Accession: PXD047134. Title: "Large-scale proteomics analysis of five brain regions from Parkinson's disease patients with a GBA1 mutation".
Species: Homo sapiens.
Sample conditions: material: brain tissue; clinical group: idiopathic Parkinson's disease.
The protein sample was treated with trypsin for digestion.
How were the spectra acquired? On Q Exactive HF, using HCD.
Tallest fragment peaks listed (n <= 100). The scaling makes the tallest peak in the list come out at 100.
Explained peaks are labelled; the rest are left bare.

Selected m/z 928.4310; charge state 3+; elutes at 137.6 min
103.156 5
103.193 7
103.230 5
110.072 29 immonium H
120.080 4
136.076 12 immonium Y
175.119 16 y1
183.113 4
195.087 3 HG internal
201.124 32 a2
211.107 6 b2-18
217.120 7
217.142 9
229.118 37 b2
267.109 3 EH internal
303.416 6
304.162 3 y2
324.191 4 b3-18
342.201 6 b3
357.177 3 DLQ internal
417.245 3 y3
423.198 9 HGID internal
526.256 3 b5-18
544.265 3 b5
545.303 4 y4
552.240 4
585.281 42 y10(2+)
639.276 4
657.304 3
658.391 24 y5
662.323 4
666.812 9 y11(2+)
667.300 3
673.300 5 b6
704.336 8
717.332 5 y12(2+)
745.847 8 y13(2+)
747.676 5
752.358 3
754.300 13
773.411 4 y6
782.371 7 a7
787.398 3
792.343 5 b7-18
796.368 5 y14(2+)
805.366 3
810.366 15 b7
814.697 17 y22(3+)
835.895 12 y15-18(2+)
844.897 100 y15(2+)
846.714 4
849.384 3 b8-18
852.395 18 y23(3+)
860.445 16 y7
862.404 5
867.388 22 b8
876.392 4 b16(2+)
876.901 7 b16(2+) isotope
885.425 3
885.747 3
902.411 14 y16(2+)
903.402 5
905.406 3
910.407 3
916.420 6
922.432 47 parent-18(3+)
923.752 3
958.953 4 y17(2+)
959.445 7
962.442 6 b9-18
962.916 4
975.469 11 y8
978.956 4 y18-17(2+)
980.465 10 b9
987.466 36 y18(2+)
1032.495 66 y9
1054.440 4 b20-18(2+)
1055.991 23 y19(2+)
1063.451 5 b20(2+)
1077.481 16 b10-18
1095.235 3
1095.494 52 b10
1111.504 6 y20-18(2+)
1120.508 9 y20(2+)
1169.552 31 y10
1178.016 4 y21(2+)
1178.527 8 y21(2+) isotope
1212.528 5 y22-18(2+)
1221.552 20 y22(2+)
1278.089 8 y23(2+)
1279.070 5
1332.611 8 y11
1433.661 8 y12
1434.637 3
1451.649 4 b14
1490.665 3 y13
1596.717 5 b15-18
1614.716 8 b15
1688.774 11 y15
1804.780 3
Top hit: EVISDEHGIDPTGTYHGDSDLQLER 99%
Modified residues: none; Calculated monoisotopic mass: 2782.2682 Da; Error: +1.1 ppm; Share of listed intensity explained: 85%; Peptide ends: one end was not made by the enzyme